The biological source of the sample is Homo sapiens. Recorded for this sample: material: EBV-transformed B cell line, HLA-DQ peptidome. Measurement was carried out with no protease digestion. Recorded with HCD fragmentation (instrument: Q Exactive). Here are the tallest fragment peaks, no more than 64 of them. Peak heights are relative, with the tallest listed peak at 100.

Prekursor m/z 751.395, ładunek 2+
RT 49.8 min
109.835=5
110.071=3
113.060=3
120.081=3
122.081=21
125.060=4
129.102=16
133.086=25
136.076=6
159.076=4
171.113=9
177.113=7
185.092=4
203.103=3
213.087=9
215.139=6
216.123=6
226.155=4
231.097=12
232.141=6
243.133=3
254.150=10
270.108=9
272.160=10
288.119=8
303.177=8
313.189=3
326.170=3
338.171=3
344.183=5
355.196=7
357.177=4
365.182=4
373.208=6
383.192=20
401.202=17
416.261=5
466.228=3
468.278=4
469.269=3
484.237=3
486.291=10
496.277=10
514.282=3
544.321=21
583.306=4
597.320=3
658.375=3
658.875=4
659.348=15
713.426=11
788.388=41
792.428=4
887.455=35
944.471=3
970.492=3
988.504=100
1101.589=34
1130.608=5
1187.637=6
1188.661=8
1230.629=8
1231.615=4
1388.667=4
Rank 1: LGTEITVEDQLARG (prob. 99%)
PTMs: none
Elemental formula: C63H108N18O24
Matched intensity: 70%
Backbone bonds with an ion: 11 of 13
Source protein: Non-selective voltage-gated ion channel VDAC1 (VDAC1, P21796)
Residues: 81-94
Protein's organism: Homo sapiens
Fragment assignments: 232.141 y2 +RG | 303.177 y3 +A | 416.261 y4 +L | 544.321 y5 +Q | 659.348 y6 +D | 788.388 y7 +E | 887.455 y8 +V | 988.504 y9 +T | 1101.589 y10 +I | 1230.629 y11 +E | 171.113 b2 +LG | 272.160 b3 +T | 401.202 b4 +E | 514.282 b5 +I | 970.492 y9-H2O | 254.150 b3-H2O | 383.192 b4-H2O | 496.277 b5-H2O | 597.320 b6-H2O | 373.208 a4 | 486.291 a5 | 159.076 GT internal | 203.103 TE-CO internal | 213.087 TE-H2O internal | 215.139 IT internal | 231.097 TE internal | 243.133 EI internal | 270.108 GTE-H2O internal | 288.119 GTE internal | 313.189 QLA internal | 326.170 TEI-H2O internal | 344.183 TEI internal | 357.177 DQL internal